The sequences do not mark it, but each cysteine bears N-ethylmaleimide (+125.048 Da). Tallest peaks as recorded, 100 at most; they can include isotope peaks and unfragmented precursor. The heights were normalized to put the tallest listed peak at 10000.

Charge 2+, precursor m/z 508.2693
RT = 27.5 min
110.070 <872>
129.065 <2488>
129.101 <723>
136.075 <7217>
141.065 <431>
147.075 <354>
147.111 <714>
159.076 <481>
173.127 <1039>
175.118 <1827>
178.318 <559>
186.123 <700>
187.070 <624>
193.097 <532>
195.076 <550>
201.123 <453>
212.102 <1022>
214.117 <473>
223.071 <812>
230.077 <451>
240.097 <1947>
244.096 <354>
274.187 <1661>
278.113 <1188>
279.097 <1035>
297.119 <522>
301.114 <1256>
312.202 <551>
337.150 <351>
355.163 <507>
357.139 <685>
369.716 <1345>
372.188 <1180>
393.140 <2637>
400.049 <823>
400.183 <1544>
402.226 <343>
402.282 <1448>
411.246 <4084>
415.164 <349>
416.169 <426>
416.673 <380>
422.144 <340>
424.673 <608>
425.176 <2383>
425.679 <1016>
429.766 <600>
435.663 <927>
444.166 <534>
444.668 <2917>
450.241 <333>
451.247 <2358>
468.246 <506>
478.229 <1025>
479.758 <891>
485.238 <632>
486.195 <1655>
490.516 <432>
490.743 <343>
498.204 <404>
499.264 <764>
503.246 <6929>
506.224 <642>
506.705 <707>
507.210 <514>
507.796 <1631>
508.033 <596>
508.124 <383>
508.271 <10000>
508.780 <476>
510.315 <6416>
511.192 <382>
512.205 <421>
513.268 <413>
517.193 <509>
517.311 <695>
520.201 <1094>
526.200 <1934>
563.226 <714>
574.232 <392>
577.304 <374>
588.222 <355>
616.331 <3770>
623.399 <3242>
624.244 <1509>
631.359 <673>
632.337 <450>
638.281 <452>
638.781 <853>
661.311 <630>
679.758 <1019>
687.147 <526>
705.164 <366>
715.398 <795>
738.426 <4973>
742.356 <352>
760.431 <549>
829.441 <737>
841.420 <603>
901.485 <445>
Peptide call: GGYDIVHVR (99%)
Modifications: none
Chemical formula: C45H70N14O13
Bond coverage: 8 of 8
Peptide ends: one end was not made by the enzyme
Order not shown by the fragments: none
Peaks accounted for:
immonium H: 110.07
immonium Y: 136.08
y1: 175.12
y2: 274.19
b3: 278.11
y5++: 312.20
y6++: 369.72
b4: 393.14
y3: 411.25
y7++: 451.25
a5: 478.23
y8++: 479.76
p-H2O++: 499.26
b5: 506.22
p++: 508.27
y4: 510.32
y5: 623.40
y6: 738.43
b7: 742.36
b8: 841.42
y7: 901.49

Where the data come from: Organisms in this study: Yarrowia lipolytica and Rhodotorula toruloides. Recorded for this sample: strain: IFO0880; material: cells; method: label-free data-dependent acquisition, Orbitrap Fusion Lumos. The protease here was trypsin. Peptides were fragmented with HCD.